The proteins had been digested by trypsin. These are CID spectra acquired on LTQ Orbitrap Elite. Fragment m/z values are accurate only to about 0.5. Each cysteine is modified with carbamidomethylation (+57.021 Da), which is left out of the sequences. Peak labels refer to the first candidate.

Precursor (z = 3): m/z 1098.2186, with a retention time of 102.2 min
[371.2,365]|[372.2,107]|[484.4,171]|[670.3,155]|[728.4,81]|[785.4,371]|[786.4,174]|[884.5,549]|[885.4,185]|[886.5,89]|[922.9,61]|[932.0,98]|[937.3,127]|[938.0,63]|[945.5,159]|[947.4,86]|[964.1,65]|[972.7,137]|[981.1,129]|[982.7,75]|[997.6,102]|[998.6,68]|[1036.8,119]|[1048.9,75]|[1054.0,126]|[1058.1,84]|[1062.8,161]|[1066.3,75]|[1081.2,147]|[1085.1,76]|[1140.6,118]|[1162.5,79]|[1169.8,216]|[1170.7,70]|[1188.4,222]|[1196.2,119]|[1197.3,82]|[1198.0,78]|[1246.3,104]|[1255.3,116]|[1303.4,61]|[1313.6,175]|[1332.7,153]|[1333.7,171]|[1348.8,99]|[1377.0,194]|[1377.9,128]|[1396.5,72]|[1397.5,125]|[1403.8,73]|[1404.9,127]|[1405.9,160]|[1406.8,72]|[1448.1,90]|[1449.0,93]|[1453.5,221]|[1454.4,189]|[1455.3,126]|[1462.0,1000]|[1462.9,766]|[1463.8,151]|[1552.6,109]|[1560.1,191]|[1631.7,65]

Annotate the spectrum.
* 371.2 = y3
* 372.2 = y3 iso1
* 484.4 = y4
* 670.3 = y6
* 785.4 = y7
* 786.4 = y7 iso1
* 884.5 = y8
* 885.4 = y8 iso1
* 945.5 = b18++
* 964.1 = y19-H2O++
* 981.1 = b19++
* 997.6 = y9
* 998.6 = y9 iso1
* 1054.0 = b20-NH3++ or b20-H2O++
* 1062.8 = b20++
* 1066.3 = y20++
* 1162.5 = b11
* 1169.8 = y11
* 1170.7 = y11 iso1
* 1196.2 = b23-H2O++
* 1332.7 = y12
* 1348.8 = b12
* 1377.0 = b26++
* 1403.8 = y13
* 1462.0 = b28++
* 1560.1 = b30++

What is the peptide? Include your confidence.
QAMAAGEKLFDWGGAENLAYATLVDEGIPVR (prob. 99%)

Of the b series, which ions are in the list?
b11, b12, b18, b19, b20, b26, b28 and b30.